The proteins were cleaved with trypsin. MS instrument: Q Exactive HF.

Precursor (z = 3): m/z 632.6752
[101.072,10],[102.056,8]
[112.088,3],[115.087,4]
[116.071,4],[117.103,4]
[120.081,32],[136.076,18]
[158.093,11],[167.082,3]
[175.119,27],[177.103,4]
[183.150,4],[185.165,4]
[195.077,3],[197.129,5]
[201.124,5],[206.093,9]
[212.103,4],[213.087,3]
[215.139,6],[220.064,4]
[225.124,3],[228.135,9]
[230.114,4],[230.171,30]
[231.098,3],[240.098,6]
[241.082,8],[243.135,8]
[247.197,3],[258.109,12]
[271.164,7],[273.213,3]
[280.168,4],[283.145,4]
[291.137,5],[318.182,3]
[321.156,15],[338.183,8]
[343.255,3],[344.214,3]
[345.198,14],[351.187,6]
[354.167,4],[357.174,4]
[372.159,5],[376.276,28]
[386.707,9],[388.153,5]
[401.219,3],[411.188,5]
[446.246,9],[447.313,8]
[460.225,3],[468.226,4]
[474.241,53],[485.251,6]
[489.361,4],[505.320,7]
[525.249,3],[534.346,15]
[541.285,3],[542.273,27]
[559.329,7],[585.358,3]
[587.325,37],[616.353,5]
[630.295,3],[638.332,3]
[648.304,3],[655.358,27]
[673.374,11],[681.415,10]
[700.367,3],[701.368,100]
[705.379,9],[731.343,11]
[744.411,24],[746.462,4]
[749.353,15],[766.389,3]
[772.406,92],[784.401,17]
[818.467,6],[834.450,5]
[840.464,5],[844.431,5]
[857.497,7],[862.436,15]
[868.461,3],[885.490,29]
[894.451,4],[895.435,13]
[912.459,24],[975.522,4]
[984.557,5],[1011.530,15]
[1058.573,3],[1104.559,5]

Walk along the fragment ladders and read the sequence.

Neutral precursor mass: 1895.004 Da, from m/z 632.6752 at charge 3+.

y fragments, read from the C-terminus, starting with one water and one proton (19.018):
y1 175.119: +156.101 = R
y2 338.183: +163.064 = Y
y3 485.251: +147.068 = F
y4 542.273: +57.022 = G
y5 655.358: +113.085 = L/I
y6 784.401: +129.043 = E
y7 912.459: +128.058 = Q
y8 1011.530: +99.071 = V
What remains between the final y ion and the whole peptide (MH+)? 884.48 = a stretch that the mass alone does not identify

b series, read from the N-terminus, starting from a proton (1.007):
b1 345.198: +344.191 = D with the terminal +229.16
b2 474.241: +129.043 = E
b3 587.325: +113.084 = L/I
b4 701.368: +114.043 = N
b5 772.406: +71.038 = A
b6 885.490: +113.084 = L/I
b7 984.557: +99.067 = V

With a calculated mass of 1894.999 Da, [+229.1629]-DEINALVQELGFYR is the matched peptide. Note that the steps do not separate L from I.

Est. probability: 99%
What each peak is: imm. Q at 101.072, imm. E at 102.056, imm. R-NH3 at 112.088, imm. F at 120.081, imm. Y at 136.076, y1-NH3 at 158.093, y1 at 175.119, int EI-CO at 215.139, int EI-H2O at 225.124, int IN at 228.135, int QE-CO at 230.114, intact tag at 230.171, int QE-H2O at 240.098, int EI at 243.135, int QE at 258.109, int LGF at 318.182, y2-NH3 at 321.156, y2 at 338.183, b1 at 345.198, a2 at 446.246, y3-NH3 at 468.226, b2 at 474.241, y3 at 485.251, y4-NH3 at 525.249, y4 at 542.273, a3 at 559.329, b3 at 587.325, y5-NH3 at 638.332, y5 at 655.358, a4 at 673.374, b4 at 701.368, a5 at 744.411, y6-H2O at 766.389, b5 at 772.406, y6 at 784.401, a6 at 857.497, b6-NH3 at 868.461, b6 at 885.490, y7-H2O at 894.451, y7-NH3 at 895.435, y7 at 912.459, b7 at 984.557, y8 at 1011.530
Likely also present: [+229.1629]-DDTSTILELFSAK[+229.1629], 3+, precursor 633.36. Ions: y1 at 376.276, y2 at 447.313, b2 at 460.225, y3 at 534.346, b4 at 648.304, y4 at 681.415, b5 at 749.353, b6 at 862.436, b7 at 975.522, b8 at 1104.559